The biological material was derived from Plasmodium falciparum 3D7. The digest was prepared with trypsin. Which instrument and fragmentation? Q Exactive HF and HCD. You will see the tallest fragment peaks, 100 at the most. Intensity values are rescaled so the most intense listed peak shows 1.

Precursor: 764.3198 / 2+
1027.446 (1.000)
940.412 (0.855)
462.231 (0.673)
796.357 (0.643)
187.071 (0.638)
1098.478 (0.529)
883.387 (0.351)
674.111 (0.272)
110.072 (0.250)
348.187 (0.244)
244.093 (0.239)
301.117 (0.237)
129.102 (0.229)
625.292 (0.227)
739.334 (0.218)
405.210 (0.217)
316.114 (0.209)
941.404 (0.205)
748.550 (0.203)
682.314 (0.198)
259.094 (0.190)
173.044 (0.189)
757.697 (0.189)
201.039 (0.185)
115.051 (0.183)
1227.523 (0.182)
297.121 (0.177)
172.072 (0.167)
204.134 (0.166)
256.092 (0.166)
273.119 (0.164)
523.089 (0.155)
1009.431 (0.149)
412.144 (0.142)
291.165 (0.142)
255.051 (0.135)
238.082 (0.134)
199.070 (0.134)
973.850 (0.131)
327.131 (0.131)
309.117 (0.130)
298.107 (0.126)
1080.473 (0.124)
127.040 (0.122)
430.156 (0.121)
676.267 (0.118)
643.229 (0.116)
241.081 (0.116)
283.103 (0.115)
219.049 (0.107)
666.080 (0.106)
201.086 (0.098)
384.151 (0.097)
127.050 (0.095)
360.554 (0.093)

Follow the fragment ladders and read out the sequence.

The precursor sits at m/z 764.3198 with charge 2+, so the neutral mass is 1526.625 Da.

Here is the y series, read from the C-terminus and starting from water plus a proton (19.018):
y2 204.134: +185.116 = perhaps G + K (order unknown)
y3 291.165: +87.031 = S
y4 348.187: +57.022 = G
y5 405.210: +57.023 = G
y6 462.231: +57.021 = G
y7 625.292: +163.061 = Y
y8 682.314: +57.022 = G
y9 739.334: +57.020 = G
y10 796.357: +57.023 = G
y11 883.387: +87.030 = S
y12 940.412: +57.025 = G
y13 1027.446: +87.034 = S
y14 1098.478: +71.032 = A
y15 1227.523: +129.045 = E
From the last y ion to the whole peptide (MH+): 300.11 = perhaps H + Y, or N + W (order unknown)

Reading the b ions from the N-terminus, with a proton (1.007) as the start:
b? 115.051: +114.044 = a mass that would fit N, or G + G
b? 172.072: +57.021 = G
b? 301.117: +129.045 = E
b? 430.156: +129.039 = E

These steps get as far as <gap 114.044>GEEASGSGGGYGGGS<gap 185.116>, leaving the gaps open.

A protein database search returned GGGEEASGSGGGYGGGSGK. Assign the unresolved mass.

114.044 Da is GG, whose residues add up to 114.043.
185.116 Da is GK, whose residues add up to 185.116.
Whole peptide: calculated 1526.623 Da, measured 1526.625.

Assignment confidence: 99%
Ion assignments: b2 (115.051) | y1-H2O (129.102) | b3 (172.072) | GE internal (187.071) | EA internal (201.086) | y2 (204.134) | EE-H2O internal (241.081) | GGE internal (244.093) | EE internal (259.094) | a4 (273.119) | b4-H2O (283.103) | y3 (291.165) | b4 (301.117) | GEE internal (316.114) | y4 (348.187) | y5 (405.210) | b5-H2O (412.144) | b5 (430.156) | y6 (462.231) | y7 (625.292) | y8 (682.314) | y9 (739.334) | y10 (796.357) | y11 (883.387) | y12 (940.412) | y13-H2O (1009.431) | y13 (1027.446) | y14-H2O (1080.473) | y14 (1098.478) | y15 (1227.523)